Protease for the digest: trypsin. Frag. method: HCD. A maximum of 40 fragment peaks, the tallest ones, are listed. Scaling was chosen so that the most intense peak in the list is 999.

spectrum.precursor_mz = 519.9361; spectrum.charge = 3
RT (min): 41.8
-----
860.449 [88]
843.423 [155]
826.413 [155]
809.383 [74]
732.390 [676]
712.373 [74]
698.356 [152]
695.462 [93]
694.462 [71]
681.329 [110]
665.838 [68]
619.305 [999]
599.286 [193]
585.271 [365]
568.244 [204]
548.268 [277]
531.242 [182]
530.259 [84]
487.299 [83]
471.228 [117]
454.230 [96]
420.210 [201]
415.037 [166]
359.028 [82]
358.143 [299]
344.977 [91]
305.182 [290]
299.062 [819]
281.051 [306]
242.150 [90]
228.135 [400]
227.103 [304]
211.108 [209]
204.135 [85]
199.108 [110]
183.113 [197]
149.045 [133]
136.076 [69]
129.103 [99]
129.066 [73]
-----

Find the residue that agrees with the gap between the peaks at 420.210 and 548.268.
The gap is 128.058, which matches glutamine (Q), residue mass 128.059.

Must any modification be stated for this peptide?
Nope.

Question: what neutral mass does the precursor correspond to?
(m/z − 1.00728) × 3 = 1556.786 Da.

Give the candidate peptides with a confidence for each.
{"LNPEMLQIAQDTGK": "almost certain, 99%"}

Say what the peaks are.
y6 at 619.305, y7 at 732.390, b2 at 228.135, b5 at 585.271, internal PE at 227.103, internal PEM at 358.143, y3 at 305.182, y5 at 548.268, b2-NH3 at 211.108, b5-NH3 at 568.244, y4 at 420.210, internal PEMLQ at 599.286, y5-NH3 at 531.242, b7 at 826.413, y8-NH3 at 843.423, b6 at 698.356, internal PEML at 471.228, internal PE-CO at 199.108, b6-NH3 at 681.329, y1-H2O at 129.103, b4 at 454.230, internal LQ at 242.150, y8 at 860.449, y2 at 204.135, y5-H2O at 530.259, internal PEMLQI at 712.373, b7-NH3 at 809.383, y12++ at 665.838

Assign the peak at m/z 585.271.
The ion at m/z 585.271 is b5, corresponding to the first 5 residues (LNPEM), charge 1+.

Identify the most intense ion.
The identity of the m/z 619.305 peak is y6: the last 6 residues (AQDTGK), charge 1+.